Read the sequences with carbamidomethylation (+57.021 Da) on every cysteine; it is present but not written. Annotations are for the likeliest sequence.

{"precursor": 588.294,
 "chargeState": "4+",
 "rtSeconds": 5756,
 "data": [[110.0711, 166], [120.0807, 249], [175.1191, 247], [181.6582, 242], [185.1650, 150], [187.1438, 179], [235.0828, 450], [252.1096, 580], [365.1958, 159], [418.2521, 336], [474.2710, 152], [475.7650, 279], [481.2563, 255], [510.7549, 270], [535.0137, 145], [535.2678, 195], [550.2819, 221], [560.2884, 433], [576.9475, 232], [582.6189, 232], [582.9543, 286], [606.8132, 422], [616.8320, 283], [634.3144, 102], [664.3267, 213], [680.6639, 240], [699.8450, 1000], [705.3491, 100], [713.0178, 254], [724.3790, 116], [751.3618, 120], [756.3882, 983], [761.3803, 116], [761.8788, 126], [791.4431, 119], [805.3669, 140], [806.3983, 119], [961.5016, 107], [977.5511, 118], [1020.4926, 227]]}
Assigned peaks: 175.1191 [y1 +R]; 634.3144 [y5]; 705.3491 [y6 +A]; 806.3983 [y7 +T]; 1020.4926 [y9 +VD]; 510.7549 [y9++]; 560.2884 [y10++ +V]; 616.8320 [y11++ +L]; 805.3669 [b8]; 110.0711 [imm H]
Rank 1: AMM[Oxidation]LVDAGVDVLVVDTAHAHNR
Confidence in the match: weak
Competing matches: AM[Oxidation]MLVDAGVDVLVVDTAHAHNR, very weak
Protein match: Inosine-5'-monophosphate dehydrogenase (guaB, P9WKI7); Species: Mycobacterium tuberculosis

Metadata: The biological source of the sample is Mycobacterium tuberculosis H37Rv. The proteins were cleaved with trypsin. What were the spectra measured on? Orbitrap Eclipse.